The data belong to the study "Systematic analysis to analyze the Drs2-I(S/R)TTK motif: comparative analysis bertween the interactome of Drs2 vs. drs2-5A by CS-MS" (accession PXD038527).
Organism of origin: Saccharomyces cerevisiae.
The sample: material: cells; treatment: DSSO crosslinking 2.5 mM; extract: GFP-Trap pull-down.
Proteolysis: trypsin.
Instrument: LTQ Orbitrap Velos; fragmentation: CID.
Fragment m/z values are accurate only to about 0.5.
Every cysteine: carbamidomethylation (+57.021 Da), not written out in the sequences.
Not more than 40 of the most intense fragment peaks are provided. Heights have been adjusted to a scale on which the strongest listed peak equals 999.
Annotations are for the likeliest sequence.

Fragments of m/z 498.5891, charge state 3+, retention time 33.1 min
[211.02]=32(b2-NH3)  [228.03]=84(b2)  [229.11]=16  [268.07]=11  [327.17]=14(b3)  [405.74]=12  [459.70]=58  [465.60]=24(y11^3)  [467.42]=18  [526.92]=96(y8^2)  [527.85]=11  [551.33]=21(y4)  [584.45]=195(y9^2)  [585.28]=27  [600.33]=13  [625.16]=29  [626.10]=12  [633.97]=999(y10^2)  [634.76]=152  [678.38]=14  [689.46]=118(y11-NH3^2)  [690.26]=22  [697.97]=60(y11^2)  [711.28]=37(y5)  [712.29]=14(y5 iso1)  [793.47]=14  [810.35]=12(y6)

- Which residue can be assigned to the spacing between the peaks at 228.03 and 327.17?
  The two peaks differ by 99.14; this matches valine (V), residue mass 99.07.

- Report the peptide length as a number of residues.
  Peptide length = 12 residues.

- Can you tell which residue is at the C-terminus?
  R, that is, arginine.

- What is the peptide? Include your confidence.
  1. VQVDNKVCFQTR (secure)